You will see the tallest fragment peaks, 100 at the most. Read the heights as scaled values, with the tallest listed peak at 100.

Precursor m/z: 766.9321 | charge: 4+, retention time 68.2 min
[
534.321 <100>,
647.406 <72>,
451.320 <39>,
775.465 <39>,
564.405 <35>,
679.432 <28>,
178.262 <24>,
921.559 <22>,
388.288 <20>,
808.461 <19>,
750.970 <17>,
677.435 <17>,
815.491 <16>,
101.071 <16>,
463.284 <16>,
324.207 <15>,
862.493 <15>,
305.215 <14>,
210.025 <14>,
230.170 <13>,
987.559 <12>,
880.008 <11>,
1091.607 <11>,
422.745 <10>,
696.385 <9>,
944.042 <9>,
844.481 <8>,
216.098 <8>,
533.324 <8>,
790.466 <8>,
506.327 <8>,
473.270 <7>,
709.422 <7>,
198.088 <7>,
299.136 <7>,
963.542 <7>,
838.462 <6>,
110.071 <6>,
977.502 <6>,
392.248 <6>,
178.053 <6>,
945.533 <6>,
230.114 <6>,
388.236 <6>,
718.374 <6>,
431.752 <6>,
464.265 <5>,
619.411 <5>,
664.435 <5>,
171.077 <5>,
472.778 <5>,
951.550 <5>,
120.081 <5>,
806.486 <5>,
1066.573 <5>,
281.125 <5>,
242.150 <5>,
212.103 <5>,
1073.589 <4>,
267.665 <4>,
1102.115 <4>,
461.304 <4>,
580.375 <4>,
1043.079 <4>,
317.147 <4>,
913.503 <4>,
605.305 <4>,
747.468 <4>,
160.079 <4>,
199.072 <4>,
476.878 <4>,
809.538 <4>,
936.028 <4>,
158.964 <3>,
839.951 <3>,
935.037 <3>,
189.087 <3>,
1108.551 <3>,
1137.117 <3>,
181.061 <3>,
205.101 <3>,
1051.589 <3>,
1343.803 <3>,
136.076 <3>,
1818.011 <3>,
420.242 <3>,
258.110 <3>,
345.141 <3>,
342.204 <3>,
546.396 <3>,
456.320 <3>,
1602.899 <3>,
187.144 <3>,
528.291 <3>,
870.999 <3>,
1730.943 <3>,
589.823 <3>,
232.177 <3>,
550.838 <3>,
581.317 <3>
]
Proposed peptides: {"(+304.21)-SAALQSTQSQEEFK(+304.21)LEDLK(+304.21)": "secure"}
Modified residues: a TMTpro tag on the N-terminus, a TMTpro tag on K14 and a TMTpro tag on K19
Bonds covered: 17 of 18
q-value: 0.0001
Species: Mus musculus
Residues the ladder does not order: L15-E16
Identified fragments: immonium Q at 101.071 | immonium F at 120.081 | int. ST-H2O at 171.077 | int. ST at 189.087 | int. QS-H2O at 198.088 | int. TQ-H2O at 212.103 | int. QS at 216.098 | int. TQ at 230.114 | int. LQ at 242.150 | int. QE at 258.110 | int. QST-H2O at 299.136 | whole tag at 305.215 | int. QST at 317.147 | int. SQE at 345.141 | b1 at 392.248 | y1 at 451.320 | b2 at 463.284 | a3 at 506.327 | b3 at 534.321 | y2-H2O at 546.396 | y2 at 564.405 | int. FK(+304.21) at 580.375 | a4 at 619.411 | b4 at 647.406 | y6++ at 677.435 | y3 at 679.432 | int. EFK(+304.21) at 709.422 | a5 at 747.468 | y7++ at 750.970 | b5 at 775.465 | y4-H2O at 790.466 | y8-H2O++ at 806.486 | y8++ at 815.491 | int. EEFK(+304.21) at 838.462 | b6 at 862.493 | y9-H2O++ at 870.999 | y9++ at 880.008 | y5 at 921.559 | y10-H2O++ at 935.037 | y10++ at 944.042 | b7-H2O at 945.533 | b7 at 963.542 | y11++ at 987.559 | y12-NH3++ at 1043.079 | y12++ at 1051.589 | b8-H2O at 1073.589 | b8 at 1091.607 | y13++ at 1102.115 | y14-NH3++ at 1137.117

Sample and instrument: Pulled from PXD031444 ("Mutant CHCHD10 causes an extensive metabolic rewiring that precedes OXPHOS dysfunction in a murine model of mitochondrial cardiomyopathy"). Sample origin: Mus musculus. Conditions of this sample: material: heart. Proteins were subjected to digestion with trypsin. Fragmentation was carried out by HCD, with Orbitrap Fusion Lumos as the instrument.